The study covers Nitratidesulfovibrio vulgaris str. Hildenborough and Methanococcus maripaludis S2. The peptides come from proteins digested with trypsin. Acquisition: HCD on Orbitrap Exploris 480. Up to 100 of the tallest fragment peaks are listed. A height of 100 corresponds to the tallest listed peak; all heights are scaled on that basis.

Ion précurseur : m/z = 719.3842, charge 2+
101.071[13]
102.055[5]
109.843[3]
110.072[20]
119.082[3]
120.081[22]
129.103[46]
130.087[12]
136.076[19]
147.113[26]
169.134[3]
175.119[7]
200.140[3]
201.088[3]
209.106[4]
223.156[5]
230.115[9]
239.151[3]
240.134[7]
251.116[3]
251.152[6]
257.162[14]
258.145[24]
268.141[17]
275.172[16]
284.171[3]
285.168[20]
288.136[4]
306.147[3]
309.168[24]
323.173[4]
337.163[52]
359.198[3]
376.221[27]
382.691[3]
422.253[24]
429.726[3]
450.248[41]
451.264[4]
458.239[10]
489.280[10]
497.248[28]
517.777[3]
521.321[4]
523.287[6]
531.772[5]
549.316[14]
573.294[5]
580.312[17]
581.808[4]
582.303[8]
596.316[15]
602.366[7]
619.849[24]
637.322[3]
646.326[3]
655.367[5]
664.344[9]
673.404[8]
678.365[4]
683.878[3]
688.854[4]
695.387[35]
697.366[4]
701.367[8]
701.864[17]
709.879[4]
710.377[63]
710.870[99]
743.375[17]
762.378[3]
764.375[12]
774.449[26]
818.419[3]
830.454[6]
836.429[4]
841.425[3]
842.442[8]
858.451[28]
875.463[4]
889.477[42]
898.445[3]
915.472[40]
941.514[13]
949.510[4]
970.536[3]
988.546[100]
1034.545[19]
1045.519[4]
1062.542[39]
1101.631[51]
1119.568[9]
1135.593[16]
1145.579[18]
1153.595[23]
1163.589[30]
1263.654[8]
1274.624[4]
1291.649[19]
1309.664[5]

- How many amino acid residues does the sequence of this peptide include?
  Number of residues: 12.

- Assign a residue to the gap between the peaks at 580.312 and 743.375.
  The gap equals 163.063 and corresponds to tyrosine (Y), which has a residue mass of 163.063.

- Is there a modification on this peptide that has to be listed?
  No, there is none to report.

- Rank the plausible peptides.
    QRPDVVYGFTQK (very strong, 99%)

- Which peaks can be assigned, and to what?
  101.071 a1; 120.081 imm F; 129.103 y1-H2O; 130.087 y1-NH3; 136.076 imm Y; 147.113 y1; 230.115 internal TQ; 257.162 y2-H2O; 258.145 y2-NH3; 268.141 b2-NH3; 275.172 y2; 285.168 b2; 288.136 internal GFT-H2O; 306.147 internal GFT; 376.221 y3; 429.726 b7++; 458.239 b8++; 497.248 b4; 523.287 y4; 531.772 b9++; 573.294 b10-H2O++; 580.312 y5; 582.303 b10++; 596.316 b5; 637.322 b11-H2O++; 646.326 b11++; 678.365 b6-NH3; 695.387 b6; 710.377 precursor-H2O++; 710.870 precursor-NH3++; 743.375 y6; 830.454 a7; 841.425 b7-NH3; 842.442 y7; 858.451 b7; 898.445 b8-NH3; 915.472 b8; 941.514 y8; 1034.545 a9; 1045.519 b9-NH3; 1062.542 b9; 1135.593 a10; 1145.579 b10-H2O; 1153.595 y10; 1163.589 b10; 1263.654 a11; 1274.624 b11-NH3; 1291.649 b11